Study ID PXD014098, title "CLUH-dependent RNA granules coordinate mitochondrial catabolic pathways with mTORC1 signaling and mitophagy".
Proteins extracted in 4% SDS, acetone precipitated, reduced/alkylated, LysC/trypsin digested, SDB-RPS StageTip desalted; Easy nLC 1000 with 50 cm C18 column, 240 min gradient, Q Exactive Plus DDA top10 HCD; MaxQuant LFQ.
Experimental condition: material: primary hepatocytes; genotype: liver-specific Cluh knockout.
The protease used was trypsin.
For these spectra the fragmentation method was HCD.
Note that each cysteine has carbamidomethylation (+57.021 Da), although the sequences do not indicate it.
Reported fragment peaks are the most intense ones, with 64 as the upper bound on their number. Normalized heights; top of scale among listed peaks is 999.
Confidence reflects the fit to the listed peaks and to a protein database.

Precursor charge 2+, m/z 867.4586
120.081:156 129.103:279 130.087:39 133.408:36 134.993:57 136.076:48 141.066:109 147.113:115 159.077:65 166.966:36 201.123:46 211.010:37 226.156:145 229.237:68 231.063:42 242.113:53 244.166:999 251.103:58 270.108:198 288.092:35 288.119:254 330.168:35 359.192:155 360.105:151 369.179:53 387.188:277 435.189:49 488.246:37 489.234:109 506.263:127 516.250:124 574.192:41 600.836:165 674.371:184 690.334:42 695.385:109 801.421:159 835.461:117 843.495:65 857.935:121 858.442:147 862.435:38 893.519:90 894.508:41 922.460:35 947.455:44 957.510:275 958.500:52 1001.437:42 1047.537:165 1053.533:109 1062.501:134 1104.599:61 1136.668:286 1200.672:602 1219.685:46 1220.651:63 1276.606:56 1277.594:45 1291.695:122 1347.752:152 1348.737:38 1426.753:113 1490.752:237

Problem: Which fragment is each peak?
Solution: y1 +K (147.113) | y2 +P (244.166) | y3 +D (359.192) | y8 (843.495) | y11 +PM(+15.99)L (1200.672) | y11 2+ (600.836) | y12 2+ +F (674.371) | b2 +GT (159.077) | b3 +E (288.119) | b4 +V (387.188) | b14 (1490.752) | y1-H2O (129.103) | y1-NH3 (130.087) | y2-H2O (226.156) | y11-CH4SO (1136.668) | b2-H2O (141.066) | b3-H2O (270.108) | b4-H2O (369.179) | b5-H2O (516.250) | b14-CH4SO (1426.753) | p-CH4SO 2+ (835.461) | int. TEV (330.168) | imm(F) (120.081)

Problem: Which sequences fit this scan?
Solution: {"GTEVFPM(+15.99)LGSVLKDPK": "99%"}

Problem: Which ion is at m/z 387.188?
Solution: The signal at m/z 387.188 corresponds to b4, namely the first 4 residues (GTEV), charge 1+.

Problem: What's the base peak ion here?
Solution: What appears at m/z 244.166 is y2, namely the last 2 residues (PK), charge 1+.

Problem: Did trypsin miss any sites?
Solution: 1 in total, after K13.

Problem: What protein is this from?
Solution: Cytochrome P450 2A4 (Cyp2a4, P15392), residues 388 to 403 (shared; other genes: 1).